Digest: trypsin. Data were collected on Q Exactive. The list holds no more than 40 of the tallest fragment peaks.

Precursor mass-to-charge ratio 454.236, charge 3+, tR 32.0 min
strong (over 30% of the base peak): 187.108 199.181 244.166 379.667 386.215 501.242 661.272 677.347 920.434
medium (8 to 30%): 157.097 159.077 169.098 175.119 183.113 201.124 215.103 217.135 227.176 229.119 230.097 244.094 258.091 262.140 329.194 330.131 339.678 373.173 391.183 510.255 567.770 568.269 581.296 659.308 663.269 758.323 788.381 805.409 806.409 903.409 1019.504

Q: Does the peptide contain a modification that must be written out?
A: Modifications to report: none.

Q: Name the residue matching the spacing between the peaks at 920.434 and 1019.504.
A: The interval measures 99.070 and matches valine (V), residue mass 99.068.

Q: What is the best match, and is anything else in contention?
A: {"IIDVDQGTKEDK": "99%"}

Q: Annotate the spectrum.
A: a2 = 199.181, b2 = 227.176, y2 = 262.140, internal DVD = 330.131, y3-H2O = 373.173, y3 = 391.183, y9^2 = 510.255, y10^2 = 567.770, y10^2 M+1 = 568.269, y6 = 677.347, y7-NH3 = 788.381, y7 = 805.409, y8-NH3 = 903.409, y8 = 920.434, y9 = 1019.504
Likely co-fragmented peptide: FPC[Carbamidomethyl]DGPGR (2+, m/z 453.20): y1 = 175.119, y3 = 329.194, y4 = 386.215, y5 = 501.242, y6 = 661.272, y7 = 758.323